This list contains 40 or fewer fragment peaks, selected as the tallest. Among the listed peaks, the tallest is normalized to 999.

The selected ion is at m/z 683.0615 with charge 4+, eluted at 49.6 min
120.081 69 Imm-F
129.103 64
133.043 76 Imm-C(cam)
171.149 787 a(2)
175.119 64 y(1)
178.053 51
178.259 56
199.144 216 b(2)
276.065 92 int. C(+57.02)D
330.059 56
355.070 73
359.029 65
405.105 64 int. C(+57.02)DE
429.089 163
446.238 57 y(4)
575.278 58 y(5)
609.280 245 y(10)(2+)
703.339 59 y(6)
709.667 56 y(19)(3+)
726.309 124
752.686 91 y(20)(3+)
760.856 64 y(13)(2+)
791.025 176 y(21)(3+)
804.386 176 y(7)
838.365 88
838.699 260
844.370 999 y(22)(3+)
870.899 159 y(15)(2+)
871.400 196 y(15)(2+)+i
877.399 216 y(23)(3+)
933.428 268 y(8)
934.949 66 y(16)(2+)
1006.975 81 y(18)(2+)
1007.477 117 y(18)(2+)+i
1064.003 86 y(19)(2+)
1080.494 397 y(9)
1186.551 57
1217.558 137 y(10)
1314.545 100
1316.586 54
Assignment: VVC(+57.02)DENGSKGYGFVHFETQEAAER (prob. 99%)
Mass error: -0.7 ppm
Matched intensity: 81%
Cleavages seen: 17 of 23
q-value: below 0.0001
Taxon: Mus musculus
Measured neutral mass: 2728.217 Da

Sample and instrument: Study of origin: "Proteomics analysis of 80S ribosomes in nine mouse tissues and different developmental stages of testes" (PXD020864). Sample origin: Mus musculus. Sample conditions: material: kidney; time: adult; extract: 80S ribosome (monosome) proteins. Protease: trypsin. The instrument in this experiment was Orbitrap Fusion Lumos; ions were fragmented by HCD.